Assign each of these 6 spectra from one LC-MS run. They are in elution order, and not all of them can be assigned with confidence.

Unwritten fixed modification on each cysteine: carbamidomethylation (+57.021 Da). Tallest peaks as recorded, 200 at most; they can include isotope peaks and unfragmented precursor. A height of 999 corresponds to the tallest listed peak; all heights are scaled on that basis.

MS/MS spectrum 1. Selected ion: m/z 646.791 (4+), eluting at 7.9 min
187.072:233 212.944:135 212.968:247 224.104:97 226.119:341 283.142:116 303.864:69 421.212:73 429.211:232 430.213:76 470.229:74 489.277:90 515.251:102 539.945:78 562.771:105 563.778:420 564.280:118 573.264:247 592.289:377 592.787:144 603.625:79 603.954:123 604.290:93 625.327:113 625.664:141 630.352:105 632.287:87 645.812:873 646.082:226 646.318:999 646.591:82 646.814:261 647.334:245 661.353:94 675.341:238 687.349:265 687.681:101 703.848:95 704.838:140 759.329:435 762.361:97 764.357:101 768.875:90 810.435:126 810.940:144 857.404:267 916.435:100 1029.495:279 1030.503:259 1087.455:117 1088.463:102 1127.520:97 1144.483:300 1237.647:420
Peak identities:
y4: 489.277
y6: 675.341
y7: 762.361
y9: 916.435
y10: 1029.495
y10 2+: 515.251
y23 2+: 1127.520
b2: 187.072
b6: 573.264
b8: 759.329
b12: 1087.455
b13: 1144.483
y8-H2O 2+: 421.212
y11-H2O 2+: 562.771
internal-NKGE: 429.211
internal-NKGE iso1: 430.213
y10 iso1: 1030.503
b12 iso1: 1088.463
Candidate peptides:
1. GESGNKGEP[Oxidation]GSAGP[Oxidation]QGP[Oxidation]P[Oxidation]GPSGEEGKR (prob. 35%)

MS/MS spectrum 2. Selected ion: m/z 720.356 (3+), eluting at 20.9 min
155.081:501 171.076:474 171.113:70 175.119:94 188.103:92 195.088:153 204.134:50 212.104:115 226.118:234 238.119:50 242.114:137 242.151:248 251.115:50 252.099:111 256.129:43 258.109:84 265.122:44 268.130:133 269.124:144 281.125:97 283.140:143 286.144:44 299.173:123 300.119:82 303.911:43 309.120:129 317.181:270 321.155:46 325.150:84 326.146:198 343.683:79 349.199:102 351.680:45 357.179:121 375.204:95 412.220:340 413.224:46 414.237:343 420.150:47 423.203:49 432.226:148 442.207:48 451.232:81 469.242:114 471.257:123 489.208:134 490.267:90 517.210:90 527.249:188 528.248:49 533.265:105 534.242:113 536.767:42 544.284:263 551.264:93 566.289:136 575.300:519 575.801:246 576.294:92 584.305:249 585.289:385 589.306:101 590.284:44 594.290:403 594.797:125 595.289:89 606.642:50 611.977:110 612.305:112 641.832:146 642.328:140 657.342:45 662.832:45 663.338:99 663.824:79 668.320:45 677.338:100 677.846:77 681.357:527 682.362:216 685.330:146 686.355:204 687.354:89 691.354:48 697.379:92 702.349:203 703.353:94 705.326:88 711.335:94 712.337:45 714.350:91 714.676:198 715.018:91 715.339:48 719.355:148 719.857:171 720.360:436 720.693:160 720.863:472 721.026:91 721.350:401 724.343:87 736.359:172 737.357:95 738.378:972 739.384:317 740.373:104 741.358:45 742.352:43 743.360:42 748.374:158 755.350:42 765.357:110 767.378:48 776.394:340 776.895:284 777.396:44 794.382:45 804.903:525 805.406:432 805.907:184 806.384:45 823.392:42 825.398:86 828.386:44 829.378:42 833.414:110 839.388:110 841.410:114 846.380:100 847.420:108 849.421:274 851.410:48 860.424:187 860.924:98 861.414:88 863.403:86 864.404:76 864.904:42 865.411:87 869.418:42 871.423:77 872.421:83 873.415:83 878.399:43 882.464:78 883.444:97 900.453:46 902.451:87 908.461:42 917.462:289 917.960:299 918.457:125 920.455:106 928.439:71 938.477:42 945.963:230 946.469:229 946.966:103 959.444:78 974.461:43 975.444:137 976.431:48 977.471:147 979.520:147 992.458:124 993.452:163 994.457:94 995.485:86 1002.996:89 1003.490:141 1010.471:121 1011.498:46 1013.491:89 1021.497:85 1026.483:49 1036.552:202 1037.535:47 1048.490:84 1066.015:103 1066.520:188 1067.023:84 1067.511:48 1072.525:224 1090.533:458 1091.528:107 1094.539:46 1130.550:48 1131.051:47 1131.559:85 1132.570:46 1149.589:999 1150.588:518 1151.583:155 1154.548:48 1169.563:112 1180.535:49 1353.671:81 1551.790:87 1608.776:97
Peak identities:
y2: 204.134
y3: 317.181
y4: 414.237
y5: 471.257
y6: 584.305
y7: 681.357
y8: 738.378
y10: 979.520
y10 2+: 490.267
y11: 1036.552
y12: 1149.589
y12 2+: 575.300
y14: 1353.671
y14 2+: 677.338
y16: 1551.790
y16 2+: 776.394
y17 2+: 804.903
y19 2+: 917.462
y20 2+: 945.963
y21 2+: 1002.996
b2: 155.081
b3: 269.124
b4: 326.146
b5: 423.203
b6: 551.264
b8: 705.326
b9: 806.384
b10: 863.403
b11: 1010.471
b13: 1180.535
b15 2+: 711.335
y3-H2O: 299.173
y16-H2O 2+: 767.378
y18-NH3 2+: 860.424
y19-H2O 2+: 908.461
b3-H2O: 251.115
b3-NH3: 252.099
b4-NH3: 309.120
b10-NH3: 846.380
b11-H2O: 992.458
b11-NH3: 993.452
b15-H2O 2+: 702.349
precursor-H2O 3+: 714.350
precursor-NH3 3+: 714.676
precursor 3+: 720.360
internal-P[Oxidation]G: 171.076
internal-PN: 212.104
internal-PQ: 226.118
internal-GPT-H2O: 238.119
internal-P[Oxidation]K: 242.151
internal-GPT: 256.129
internal-GPP[Oxidation]: 268.130
internal-GPQ: 283.140
internal-GPP[Oxidation]G: 325.150
internal-P[Oxidation]GP[Oxidation]K: 412.220
internal-P[Oxidation]GP[Oxidation]KG: 469.242
internal-P[Oxidation]GP[Oxidation]KGP: 566.289
internal-P[Oxidation]GP[Oxidation]K iso1: 413.224
y12 2+ iso1: 575.801
y7 iso1: 682.362
precursor 3+ iso1: 720.693
precursor 3+ iso2: 721.026
y8 iso1: 739.384
y16 2+ iso1: 776.895
y16 2+ iso2: 777.396
y17 2+ iso1: 805.406
y17 2+ iso2: 805.907
y18-NH3 2+ iso1: 860.924
b10 iso1: 864.404
y19 2+ iso1: 917.960
y19 2+ iso2: 918.457
y20 2+ iso1: 946.469
y20 2+ iso2: 946.966
b11-NH3 iso1: 994.457
y21 2+ iso1: 1003.490
y12 iso1: 1150.588
y12 iso2: 1151.583
Candidate peptides:
1. GPNGPQGPTGFP[Oxidation]GP[Oxidation]KGPP[Oxidation]GPP[Oxidation]GK (prob. 75%)

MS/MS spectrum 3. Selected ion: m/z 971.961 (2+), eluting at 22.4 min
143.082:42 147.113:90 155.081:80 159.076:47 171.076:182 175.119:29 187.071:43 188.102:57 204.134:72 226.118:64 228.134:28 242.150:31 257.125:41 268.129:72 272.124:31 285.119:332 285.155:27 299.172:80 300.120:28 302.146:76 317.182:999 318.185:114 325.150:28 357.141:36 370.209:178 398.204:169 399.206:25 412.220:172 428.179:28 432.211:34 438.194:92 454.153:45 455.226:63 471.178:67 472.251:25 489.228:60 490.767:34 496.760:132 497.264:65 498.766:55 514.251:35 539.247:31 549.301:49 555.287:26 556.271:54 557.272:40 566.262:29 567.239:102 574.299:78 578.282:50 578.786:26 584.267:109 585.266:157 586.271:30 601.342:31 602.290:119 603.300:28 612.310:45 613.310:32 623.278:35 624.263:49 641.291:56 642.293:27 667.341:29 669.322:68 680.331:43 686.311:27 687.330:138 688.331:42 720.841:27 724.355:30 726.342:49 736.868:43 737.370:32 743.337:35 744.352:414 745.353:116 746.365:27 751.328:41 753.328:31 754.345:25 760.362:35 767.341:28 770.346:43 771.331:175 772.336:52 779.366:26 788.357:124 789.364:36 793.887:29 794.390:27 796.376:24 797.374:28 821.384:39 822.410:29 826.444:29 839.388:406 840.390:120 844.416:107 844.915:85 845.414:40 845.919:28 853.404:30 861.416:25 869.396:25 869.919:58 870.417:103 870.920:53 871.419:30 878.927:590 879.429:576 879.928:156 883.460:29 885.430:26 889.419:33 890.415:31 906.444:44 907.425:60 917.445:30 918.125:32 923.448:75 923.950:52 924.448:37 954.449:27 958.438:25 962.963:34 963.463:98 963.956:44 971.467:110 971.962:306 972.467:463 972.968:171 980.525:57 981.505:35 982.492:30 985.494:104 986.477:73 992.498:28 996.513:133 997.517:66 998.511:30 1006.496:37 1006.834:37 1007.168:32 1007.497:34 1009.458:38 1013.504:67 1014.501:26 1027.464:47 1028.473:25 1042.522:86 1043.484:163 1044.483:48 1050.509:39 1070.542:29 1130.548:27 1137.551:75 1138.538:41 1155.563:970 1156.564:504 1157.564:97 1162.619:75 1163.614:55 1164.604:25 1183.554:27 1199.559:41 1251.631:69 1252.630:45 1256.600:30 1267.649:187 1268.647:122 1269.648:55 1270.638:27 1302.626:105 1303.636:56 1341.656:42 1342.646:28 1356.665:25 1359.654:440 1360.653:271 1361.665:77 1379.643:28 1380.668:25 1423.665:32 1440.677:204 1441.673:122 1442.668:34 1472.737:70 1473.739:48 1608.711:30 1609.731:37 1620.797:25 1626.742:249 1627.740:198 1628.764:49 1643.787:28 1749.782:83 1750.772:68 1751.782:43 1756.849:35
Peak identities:
y1: 147.113
y2: 204.134
y3: 317.182
y4: 432.211
y5: 489.228
y7: 687.330
y8: 744.352
y10: 985.494
y11: 1042.522
y12: 1155.563
y12 2+: 578.282
y13: 1302.626
y14: 1359.654
y14 2+: 680.331
y15: 1472.737
y15 2+: 736.868
y16 2+: 793.887
y17: 1643.787
y17 2+: 822.410
y18: 1756.849
y18 2+: 878.927
b2: 187.071
b3: 300.120
b4: 357.141
b5: 471.178
b6: 584.267
b7: 641.291
b8: 788.357
b12: 1199.559
b13: 1256.600
b17: 1626.742
y3-H2O: 299.172
y7-H2O: 669.322
y8-H2O: 726.342
y12-H2O: 1137.551
y12-NH3: 1138.538
y18-H2O 2+: 869.919
y18-NH3 2+: 870.417
b5-NH3: 454.153
b6-H2O: 566.262
b6-NH3: 567.239
b7-H2O: 623.278
b7-NH3: 624.263
b8-H2O: 770.346
b8-NH3: 771.331
a2: 159.076
a3: 272.124
a6: 556.271
a8: 760.362
precursor-H2O 2+: 962.963
precursor 2+: 971.962
internal-P[Oxidation]G-CO: 143.082
internal-GP: 155.081
internal-P[Oxidation]G: 171.076
internal-NI: 228.134
internal-P[Oxidation]K: 242.150
internal-P[Oxidation]GN: 285.119
internal-GNI: 285.155
internal-P[Oxidation]GNI: 398.204
internal-P[Oxidation]GP[Oxidation]K: 412.220
internal-P[Oxidation]GNIG: 455.226
internal-P[Oxidation]GNIGF: 602.290
y3 iso1: 318.185
internal-P[Oxidation]GNI iso1: 399.206
a6 iso1: 557.272
y12 2+ iso1: 578.786
b7 iso1: 642.293
y7 iso1: 688.331
y15 2+ iso1: 737.370
y8 iso1: 745.353
b8-NH3 iso1: 772.336
b8 iso1: 789.364
y16 2+ iso1: 794.390
y18-NH3 2+ iso1: 870.920
y18-NH3 2+ iso2: 871.419
y18 2+ iso1: 879.429
y18 2+ iso2: 879.928
precursor 2+ iso1: 972.467
precursor 2+ iso2: 972.968
y12 iso1: 1156.564
y12 iso2: 1157.564
y13 iso1: 1303.636
y14 iso1: 1360.653
y14 iso2: 1361.665
y15 iso1: 1473.739
b17 iso1: 1627.740
Candidate peptides:
1. GEP[Oxidation]GNIGFP[Oxidation]GP[Oxidation]KGPTGDP[Oxidation]GK (prob. 75%)

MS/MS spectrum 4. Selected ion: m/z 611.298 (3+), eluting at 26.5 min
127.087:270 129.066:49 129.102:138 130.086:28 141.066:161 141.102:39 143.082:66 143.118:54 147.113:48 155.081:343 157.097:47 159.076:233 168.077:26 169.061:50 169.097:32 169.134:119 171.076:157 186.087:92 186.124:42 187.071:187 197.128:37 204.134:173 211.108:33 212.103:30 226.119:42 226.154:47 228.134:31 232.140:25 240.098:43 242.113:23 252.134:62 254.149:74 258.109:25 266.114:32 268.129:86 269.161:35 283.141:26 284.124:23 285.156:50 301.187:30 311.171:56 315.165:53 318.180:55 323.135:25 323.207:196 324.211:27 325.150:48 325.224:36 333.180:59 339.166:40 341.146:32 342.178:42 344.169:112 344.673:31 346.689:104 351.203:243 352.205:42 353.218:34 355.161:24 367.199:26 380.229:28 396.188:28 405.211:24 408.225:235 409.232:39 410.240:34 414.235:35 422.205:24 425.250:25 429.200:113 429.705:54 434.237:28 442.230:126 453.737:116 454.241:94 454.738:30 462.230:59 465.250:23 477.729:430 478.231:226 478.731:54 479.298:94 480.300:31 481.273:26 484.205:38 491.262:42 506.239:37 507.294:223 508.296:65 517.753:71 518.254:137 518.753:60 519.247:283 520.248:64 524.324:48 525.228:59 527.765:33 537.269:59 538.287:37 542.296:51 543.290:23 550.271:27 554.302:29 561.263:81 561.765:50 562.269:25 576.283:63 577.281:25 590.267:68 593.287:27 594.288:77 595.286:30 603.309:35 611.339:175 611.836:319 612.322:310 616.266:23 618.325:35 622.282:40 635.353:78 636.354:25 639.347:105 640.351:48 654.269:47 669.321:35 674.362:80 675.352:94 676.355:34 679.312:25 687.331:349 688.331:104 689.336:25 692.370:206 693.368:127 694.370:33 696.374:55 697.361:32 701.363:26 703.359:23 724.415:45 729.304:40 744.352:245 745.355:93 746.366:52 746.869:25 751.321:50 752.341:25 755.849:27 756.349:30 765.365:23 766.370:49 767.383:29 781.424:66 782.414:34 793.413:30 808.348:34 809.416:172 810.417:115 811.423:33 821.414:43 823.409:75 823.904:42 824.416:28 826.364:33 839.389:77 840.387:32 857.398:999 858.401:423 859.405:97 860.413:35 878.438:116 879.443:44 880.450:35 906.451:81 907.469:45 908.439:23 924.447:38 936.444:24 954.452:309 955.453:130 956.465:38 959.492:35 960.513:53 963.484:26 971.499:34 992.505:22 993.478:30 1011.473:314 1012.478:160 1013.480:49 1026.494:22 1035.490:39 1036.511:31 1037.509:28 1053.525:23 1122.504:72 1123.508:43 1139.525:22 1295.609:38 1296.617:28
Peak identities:
y1: 147.113
y2: 204.134
y3: 333.180
y7: 687.331
y7 2+: 344.169
y8: 744.352
y9: 857.398
y9 2+: 429.200
y10: 954.452
y10 2+: 477.729
y11: 1011.473
y11 2+: 506.239
y12: 1139.525
y18 2+: 823.409
b2: 187.071
b3: 284.124
b4: 341.146
b6: 537.269
b7: 594.288
b9: 821.414
b10: 878.438
y1-H2O: 129.102
y1-NH3: 130.086
y2-H2O: 186.124
y3-H2O: 315.165
y7-H2O: 669.321
y9-H2O: 839.389
y10-H2O: 936.444
y12-NH3: 1122.504
y12-H2O 2+: 561.263
y17-NH3 2+: 766.370
b2-H2O: 169.061
b3-H2O: 266.114
b4-H2O: 323.135
a2: 159.076
internal-PG-CO: 127.087
internal-AG: 129.066
internal-PA-CO: 141.102
internal-P[Oxidation]G-CO: 143.082
internal-PG: 155.081
internal-VG: 157.097
internal-PA: 169.097
internal-PV-CO: 169.134
internal-P[Oxidation]G: 171.076
internal-QG: 186.087
internal-PV: 197.128
internal-PP[Oxidation]: 211.108
internal-GPA: 226.119
internal-VQ: 228.134
internal-AGE-H2O: 240.098
internal-PGP: 252.134
internal-GPV: 254.149
internal-AGE: 258.109
internal-GPP[Oxidation]: 268.129
internal-QGP: 283.141
internal-GVQ: 285.156
internal-GPVG: 311.171
internal-GPP[Oxidation]G: 325.150
internal-P[Oxidation]GPA: 339.166
internal-GVQG: 342.178
internal-PGPV: 351.203
internal-PVGV: 353.218
internal-PAGE: 355.161
internal-QGPP[Oxidation]: 396.188
internal-PGPVG: 408.225
internal-PVGVQ: 481.273
internal-PAGEE: 484.205
internal-PGPVGV: 507.294
internal-P[Oxidation]GPAGE: 525.228
y7 2+ iso1: 344.673
internal-PGPV iso1: 352.205
internal-PGPVG iso1: 409.232
y9 2+ iso1: 429.705
y10 2+ iso1: 478.231
y10 2+ iso2: 478.731
internal-PGPVGV iso1: 508.296
y12-H2O 2+ iso1: 561.765
y12-H2O 2+ iso2: 562.269
b7 iso1: 595.286
y7 iso1: 688.331
y7 iso2: 689.336
y8 iso1: 745.355
y18 2+ iso1: 823.904
y9-H2O iso1: 840.387
y9 iso1: 858.401
y9 iso2: 859.405
y9 iso3: 860.413
b10 iso1: 879.443
b10 iso2: 880.450
y10 iso1: 955.453
y10 iso2: 956.465
y11 iso1: 1012.478
y11 iso2: 1013.480
y12-NH3 iso1: 1123.508
Candidate peptides:
1. GEPGPVGVQGPP[Oxidation]GPAGEEGK (prob. 90%)

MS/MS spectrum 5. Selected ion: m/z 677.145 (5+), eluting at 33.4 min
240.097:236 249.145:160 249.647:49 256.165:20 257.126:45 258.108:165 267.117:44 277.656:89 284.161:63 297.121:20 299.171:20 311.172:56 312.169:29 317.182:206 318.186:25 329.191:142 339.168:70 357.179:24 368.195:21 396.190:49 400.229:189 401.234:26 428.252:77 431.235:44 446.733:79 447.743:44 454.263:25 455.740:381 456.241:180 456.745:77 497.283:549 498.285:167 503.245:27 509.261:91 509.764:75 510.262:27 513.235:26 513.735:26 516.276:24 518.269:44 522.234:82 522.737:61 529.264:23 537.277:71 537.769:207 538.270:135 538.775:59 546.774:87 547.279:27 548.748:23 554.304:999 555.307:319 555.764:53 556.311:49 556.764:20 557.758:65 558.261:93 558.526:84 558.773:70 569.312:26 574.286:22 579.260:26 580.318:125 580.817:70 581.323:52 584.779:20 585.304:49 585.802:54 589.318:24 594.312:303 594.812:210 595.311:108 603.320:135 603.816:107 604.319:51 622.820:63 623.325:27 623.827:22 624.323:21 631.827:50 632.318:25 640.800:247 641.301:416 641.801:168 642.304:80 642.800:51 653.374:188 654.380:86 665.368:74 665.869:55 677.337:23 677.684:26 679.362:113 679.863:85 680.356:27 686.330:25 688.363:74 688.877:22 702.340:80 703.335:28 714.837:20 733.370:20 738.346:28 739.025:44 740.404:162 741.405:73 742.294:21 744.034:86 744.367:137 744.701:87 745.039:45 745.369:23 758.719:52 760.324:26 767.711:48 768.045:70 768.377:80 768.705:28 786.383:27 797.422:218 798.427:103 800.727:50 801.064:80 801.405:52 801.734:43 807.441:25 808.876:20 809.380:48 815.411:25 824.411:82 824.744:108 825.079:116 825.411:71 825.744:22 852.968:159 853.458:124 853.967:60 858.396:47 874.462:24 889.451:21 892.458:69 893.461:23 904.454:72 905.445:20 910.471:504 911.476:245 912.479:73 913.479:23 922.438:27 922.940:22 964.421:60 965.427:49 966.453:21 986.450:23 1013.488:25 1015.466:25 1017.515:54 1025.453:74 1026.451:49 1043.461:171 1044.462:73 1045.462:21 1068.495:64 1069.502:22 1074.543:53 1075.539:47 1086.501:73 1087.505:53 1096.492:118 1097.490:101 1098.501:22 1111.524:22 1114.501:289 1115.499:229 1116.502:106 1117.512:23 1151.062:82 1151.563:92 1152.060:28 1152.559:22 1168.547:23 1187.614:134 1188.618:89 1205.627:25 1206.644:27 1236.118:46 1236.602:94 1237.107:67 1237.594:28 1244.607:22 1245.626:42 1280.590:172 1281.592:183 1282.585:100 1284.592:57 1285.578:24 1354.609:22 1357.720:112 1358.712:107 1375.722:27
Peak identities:
y3: 329.191
y4: 400.229
y5: 497.283
y5 2+: 249.145
y6: 554.304
y6 2+: 277.656
y7: 653.374
y8: 740.404
y9: 797.422
y10: 910.471
y10 2+: 455.740
y14: 1281.592
y14 2+: 641.301
y16 2+: 738.346
b3: 284.161
b5: 454.263
b26 2+: 1236.602
y3-NH3: 312.169
y6-NH3: 537.277
y10-H2O: 892.458
y10-H2O 2+: 446.733
y14-H2O 2+: 632.318
a3: 256.165
internal-P[Oxidation]GS-H2O: 240.097
internal-QGA: 257.126
internal-P[Oxidation]GS: 258.108
internal-GLQ: 299.171
y5 2+ iso1: 249.647
y4 iso1: 401.234
y10 2+ iso1: 456.241
y10 2+ iso2: 456.745
y5 iso1: 498.285
y6 iso1: 555.307
y6 iso2: 556.311
y14 2+ iso1: 641.801
y14 2+ iso2: 642.304
y14 2+ iso3: 642.800
y7 iso1: 654.380
y8 iso1: 741.405
y9 iso1: 798.427
y10-H2O iso1: 893.461
y10 iso1: 911.476
y10 iso2: 912.479
y10 iso3: 913.479
b26 2+ iso1: 1237.107
y14 iso1: 1282.585
Candidate peptides:
1. GLP[Oxidation]GLKGHNGLQGLP[Oxidation]GIAGHHGDQGAP[Oxidation]GSVGPAGPR (prob. 35%)

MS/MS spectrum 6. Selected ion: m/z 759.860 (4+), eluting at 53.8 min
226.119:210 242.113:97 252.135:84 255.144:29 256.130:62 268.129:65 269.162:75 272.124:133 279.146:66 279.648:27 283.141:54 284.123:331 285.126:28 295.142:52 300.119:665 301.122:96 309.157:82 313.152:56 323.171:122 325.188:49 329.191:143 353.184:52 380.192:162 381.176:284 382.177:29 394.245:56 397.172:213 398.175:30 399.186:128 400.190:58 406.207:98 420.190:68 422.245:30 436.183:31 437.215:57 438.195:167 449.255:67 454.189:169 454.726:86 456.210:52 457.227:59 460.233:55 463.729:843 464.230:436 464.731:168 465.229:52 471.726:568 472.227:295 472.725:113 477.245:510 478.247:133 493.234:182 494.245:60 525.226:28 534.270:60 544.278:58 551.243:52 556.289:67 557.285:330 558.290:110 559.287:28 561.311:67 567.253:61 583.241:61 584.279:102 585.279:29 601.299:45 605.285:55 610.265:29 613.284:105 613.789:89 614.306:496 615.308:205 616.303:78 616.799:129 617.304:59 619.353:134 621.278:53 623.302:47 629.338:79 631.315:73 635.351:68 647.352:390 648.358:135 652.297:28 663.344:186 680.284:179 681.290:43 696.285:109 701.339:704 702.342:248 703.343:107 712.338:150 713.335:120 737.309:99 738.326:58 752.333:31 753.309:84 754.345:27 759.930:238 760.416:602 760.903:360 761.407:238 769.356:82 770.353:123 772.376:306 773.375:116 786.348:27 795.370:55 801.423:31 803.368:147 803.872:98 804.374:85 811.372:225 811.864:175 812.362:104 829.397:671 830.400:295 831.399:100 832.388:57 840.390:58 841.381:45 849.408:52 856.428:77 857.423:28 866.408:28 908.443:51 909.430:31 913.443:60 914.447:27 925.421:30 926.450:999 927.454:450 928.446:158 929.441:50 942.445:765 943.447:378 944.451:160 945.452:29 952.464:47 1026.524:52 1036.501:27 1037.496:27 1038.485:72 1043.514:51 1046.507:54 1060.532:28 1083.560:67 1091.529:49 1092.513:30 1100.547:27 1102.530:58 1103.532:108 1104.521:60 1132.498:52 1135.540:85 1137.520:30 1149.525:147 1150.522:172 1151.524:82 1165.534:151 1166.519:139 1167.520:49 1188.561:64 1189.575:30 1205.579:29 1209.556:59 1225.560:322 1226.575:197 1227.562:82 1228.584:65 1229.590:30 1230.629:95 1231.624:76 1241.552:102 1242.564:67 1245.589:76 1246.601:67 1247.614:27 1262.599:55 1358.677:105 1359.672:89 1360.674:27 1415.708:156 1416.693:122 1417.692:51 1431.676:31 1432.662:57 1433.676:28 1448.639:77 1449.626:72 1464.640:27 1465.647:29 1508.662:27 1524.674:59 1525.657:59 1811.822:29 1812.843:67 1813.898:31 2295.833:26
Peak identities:
y3: 329.191
y4: 460.233
y5: 557.285
y5 2+: 279.146
y6: 614.306
y7: 701.339
y8: 772.376
y9: 829.397
y10: 942.445
y10 2+: 471.726
y13: 1225.560
y13 2+: 613.284
y16: 1524.674
y17 2+: 811.372
b4: 325.188
b8: 647.352
b10: 801.423
b13: 1083.560
b14: 1230.629
b15: 1358.677
b16: 1415.708
y2-NH3: 255.144
y10-NH3: 925.421
b8-H2O: 629.338
a8: 619.353
internal-PGA: 226.119
internal-P[Oxidation]GA: 242.113
internal-PGP: 252.135
internal-GPP[Oxidation]: 268.129
internal-GPQ: 283.141
internal-GEP: 284.123
internal-P[Oxidation]GE: 300.119
internal-GPPG: 309.157
internal-ASGP: 313.152
internal-PPGA: 323.171
internal-PGPQ: 380.192
internal-PP[Oxidation]GE: 397.172
internal-PGPPG: 406.207
internal-PGPQG: 437.215
internal-PGPPGA: 477.245
internal-PGEP[Oxidation]GA: 525.226
internal-PP[Oxidation]GEPG: 551.243
internal-PGPQGF: 584.279
y5 2+ iso1: 279.648
internal-GEP iso1: 285.126
internal-P[Oxidation]GE iso1: 301.122
internal-PP[Oxidation]GE iso1: 398.175
y10 2+ iso1: 472.227
y10 2+ iso2: 472.725
internal-PGPPGA iso1: 478.247
y5 iso1: 558.290
internal-PGPQGF iso1: 585.279
y13 2+ iso1: 613.789
y6 iso1: 615.308
b8 iso1: 648.358
y7 iso1: 702.342
y7 iso2: 703.343
y8 iso1: 773.375
y9 iso1: 830.400
y9 iso2: 831.399
y10 iso1: 943.447
y10 iso2: 944.451
y10 iso3: 945.452
b14 iso1: 1231.624
b15 iso1: 1359.672
b15 iso2: 1360.674
Candidate peptides:
1. GLPGPPGAPGPQGFQGPP[Oxidation]GEPGEP[Oxidation]GASGPMGPR (prob. 20%)
2. GLPGPPGAPGPQGFQGPP[Oxidation]GEP[Oxidation]GEPGASGPMGPR (prob. 20%)
The fragments leave the site open.

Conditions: Species sampled: Homo sapiens. De-epithelialized dermis sequentially extracted with 0.5 M NaCl, 0.08% SDS (not analysed) and 4 M GuHCl; deglycosylation in O18-water, reduction, alkylation, acetone precipitation, trypsin digestion, C18 cleanup; nanoLC Q Exactive Plus DDA top-15, label-free. Recorded for this sample: material: dermis (de-epithelialized skin); extract: 4 M guanidine hydrochloride (integral ECM fraction). Proteins were cut into peptides with trypsin.